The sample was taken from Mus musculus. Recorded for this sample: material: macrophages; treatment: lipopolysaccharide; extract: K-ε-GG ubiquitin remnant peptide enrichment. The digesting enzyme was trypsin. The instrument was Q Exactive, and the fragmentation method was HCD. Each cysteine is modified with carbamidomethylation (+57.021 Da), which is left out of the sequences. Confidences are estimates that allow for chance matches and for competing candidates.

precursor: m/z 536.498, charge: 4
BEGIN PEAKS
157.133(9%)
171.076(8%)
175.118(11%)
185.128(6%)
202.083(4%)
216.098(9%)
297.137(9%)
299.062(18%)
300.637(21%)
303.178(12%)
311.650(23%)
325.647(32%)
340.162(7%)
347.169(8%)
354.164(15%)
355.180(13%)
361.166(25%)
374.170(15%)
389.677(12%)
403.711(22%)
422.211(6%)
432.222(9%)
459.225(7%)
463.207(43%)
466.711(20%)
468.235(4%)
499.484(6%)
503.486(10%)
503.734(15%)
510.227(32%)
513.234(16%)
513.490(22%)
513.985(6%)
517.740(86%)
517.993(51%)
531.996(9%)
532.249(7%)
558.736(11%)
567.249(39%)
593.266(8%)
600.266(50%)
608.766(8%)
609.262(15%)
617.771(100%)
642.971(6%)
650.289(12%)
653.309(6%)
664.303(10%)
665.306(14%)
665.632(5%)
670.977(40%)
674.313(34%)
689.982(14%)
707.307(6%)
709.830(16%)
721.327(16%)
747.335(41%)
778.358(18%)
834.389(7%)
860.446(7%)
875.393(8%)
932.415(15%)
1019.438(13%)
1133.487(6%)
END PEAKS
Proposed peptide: ESK(gg)EHAITNSGQFHCQR - 99%
Molecular formula: C87H135N31O31S
Calculated mass: 2141.9661 Da
Share of listed intensity explained: 53%
Backbone bonds with an ion: 14 of 16
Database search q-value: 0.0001
Protein: Nck-associated protein 1-like (Nckap1l, Q8K1X4)
Location: 324-340
Annotated peaks:
- 157.133: int(AI-CO)
- 175.118: y1
- 185.128: int(AI)
- 202.083: int(NS)
- 216.098: int(TN)
- 300.637: y4²⁺
- 303.178: y2
- 374.170: y5²⁺
- 389.677: b6-H2O²⁺
- 463.207: y3
- 466.711: y7²⁺
- 510.227: y8²⁺
- 531.996: precursor-H2O⁴⁺
- 532.249: precursor-H2O⁴⁺ isotope
- 558.736: y9-NH3²⁺
- 567.249: y9²⁺
- 600.266: y4
- 608.766: y10-H2O²⁺
- 609.262: y10-NH3²⁺
- 617.771: y10²⁺
- 642.971: y15³⁺
- 665.306: y11-H2O²⁺
- 674.313: y11²⁺
- 707.307: b5-H2O
- 709.830: y12²⁺
- 747.335: y5
- 778.358: y13²⁺
- 875.393: y6
- 932.415: y7
- 1019.438: y8
- 1133.487: y9